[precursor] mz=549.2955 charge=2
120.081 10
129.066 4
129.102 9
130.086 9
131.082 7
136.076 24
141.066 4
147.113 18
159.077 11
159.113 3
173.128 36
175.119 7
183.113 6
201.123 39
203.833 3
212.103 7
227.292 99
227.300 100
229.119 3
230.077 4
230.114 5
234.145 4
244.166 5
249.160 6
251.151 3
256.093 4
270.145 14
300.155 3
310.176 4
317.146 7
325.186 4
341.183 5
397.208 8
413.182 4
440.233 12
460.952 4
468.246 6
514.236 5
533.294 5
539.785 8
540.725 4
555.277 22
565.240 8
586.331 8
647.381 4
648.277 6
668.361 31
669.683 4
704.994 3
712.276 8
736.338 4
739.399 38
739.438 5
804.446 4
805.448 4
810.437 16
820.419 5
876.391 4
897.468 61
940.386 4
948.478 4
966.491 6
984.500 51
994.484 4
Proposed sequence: ISSAALSASYK (prob. 99%)
Mods: none | Monoisotopic mass: 1096.5764 Da | Backbone bonds with an ion: 10 of 10 | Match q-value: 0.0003 | Protein: Apolipoprotein B-100 (APOB, P04114) | Protein's organism: Homo sapiens | Termini: one end was not made by the enzyme
Interpreted peaks:
- y1, 147.113
- y2, 310.176
- y3, 397.208
- y4, 468.246
- y5, 555.277
- y6, 668.361
- y7, 739.399
- y8, 810.437
- y9, 897.468
- y10, 984.500
- b2, 201.123
- y1-18, 129.102
- y1-17, 130.086
- y9-18^2, 440.233
- y10-18, 966.491
- b2-18, 183.113
- b3-18, 270.145
- b4-18, 341.183
- a2, 173.128
- internal SA-28, 131.082
- internal SA-18, 141.066
- internal SA, 159.077
- internal SAA-18, 212.103
- internal SAA, 230.114
- internal SSAA, 317.146
- Imm-Y, 136.076

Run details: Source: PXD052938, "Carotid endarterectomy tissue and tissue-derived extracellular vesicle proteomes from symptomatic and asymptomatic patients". The sample was obtained from Homo sapiens. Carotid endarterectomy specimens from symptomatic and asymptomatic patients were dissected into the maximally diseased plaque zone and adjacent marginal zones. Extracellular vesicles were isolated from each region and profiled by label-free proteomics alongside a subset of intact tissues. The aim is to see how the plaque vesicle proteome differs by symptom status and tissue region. Enzyme used for proteolysis: trypsin. Instrument = Orbitrap Exploris 480; fragmentation = HCD.